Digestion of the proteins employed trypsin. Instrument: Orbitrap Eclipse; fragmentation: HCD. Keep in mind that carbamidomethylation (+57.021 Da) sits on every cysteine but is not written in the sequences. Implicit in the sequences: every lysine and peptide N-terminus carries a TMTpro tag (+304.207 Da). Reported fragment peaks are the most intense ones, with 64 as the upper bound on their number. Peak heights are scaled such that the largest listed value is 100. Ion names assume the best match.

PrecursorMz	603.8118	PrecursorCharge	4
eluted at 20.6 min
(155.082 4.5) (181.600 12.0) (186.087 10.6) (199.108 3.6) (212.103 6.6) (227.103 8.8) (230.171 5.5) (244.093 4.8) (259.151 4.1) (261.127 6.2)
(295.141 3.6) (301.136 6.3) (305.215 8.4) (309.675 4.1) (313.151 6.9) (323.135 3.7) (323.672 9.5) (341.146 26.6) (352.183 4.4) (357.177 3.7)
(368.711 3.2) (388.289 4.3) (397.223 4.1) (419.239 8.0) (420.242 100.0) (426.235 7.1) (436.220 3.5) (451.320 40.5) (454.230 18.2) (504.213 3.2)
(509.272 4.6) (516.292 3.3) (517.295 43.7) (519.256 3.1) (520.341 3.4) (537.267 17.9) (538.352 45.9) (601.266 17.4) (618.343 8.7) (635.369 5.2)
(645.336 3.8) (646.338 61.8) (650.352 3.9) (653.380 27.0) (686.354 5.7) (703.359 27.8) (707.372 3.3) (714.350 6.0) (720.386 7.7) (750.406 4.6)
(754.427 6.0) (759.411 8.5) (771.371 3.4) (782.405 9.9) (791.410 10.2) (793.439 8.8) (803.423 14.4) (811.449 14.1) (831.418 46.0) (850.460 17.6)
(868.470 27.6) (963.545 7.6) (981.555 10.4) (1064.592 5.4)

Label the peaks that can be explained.
451.320 y1 +K, 538.352 y2 +S, 653.380 y3 +D, 754.427 y4 +T, 811.449 y5 +G, 868.470 y6 +G, 981.555 y7 +L, 791.410 y13²⁺, 420.242 b1 +D, 517.295 b2 +P, 646.338 b3 +E, 703.359 b4 +G, 831.418 b5 +Q, 520.341 y2-H2O, 635.369 y3-H2O, 368.711 y4-H2O²⁺, 793.439 y5-H2O, 397.223 y5-H2O²⁺, 850.460 y6-H2O, 963.545 y7-H2O, 1064.592 y8-CH4SO, 759.411 y13-CH4SO²⁺, 782.405 y13-H2O²⁺, 618.343 a3, 803.423 a5, 155.082 int. PG, 186.087 int. GQ, 199.108 int. PE-CO, 212.103 int. PGG, 227.103 int. PE, 244.093 int. GGE, 261.127 int. LM[Oxidation], 341.146 int. PGGE, 357.177 int. GGEL, 454.230 int. PGGEL, 601.266 int. PGGELM[Oxidation], 305.215 intact tag

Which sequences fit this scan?
- DPEGQPGGELM[Oxidation]LGGTDSK [near certain]

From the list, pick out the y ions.
y1, y2, y3, y4, y5, y6, y7 and y13.

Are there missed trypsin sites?
No missed sites.